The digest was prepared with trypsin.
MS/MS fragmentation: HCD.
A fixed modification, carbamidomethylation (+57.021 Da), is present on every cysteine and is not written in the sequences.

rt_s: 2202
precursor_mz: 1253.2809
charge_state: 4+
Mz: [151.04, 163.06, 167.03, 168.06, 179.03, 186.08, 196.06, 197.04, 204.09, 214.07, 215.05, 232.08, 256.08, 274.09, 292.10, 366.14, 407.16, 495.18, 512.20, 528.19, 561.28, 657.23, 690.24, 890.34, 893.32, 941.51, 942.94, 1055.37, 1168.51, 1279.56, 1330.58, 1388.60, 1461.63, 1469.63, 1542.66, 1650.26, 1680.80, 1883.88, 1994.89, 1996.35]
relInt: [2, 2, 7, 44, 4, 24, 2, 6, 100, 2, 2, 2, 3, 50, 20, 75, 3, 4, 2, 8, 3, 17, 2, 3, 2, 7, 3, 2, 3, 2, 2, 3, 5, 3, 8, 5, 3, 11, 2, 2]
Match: unidentified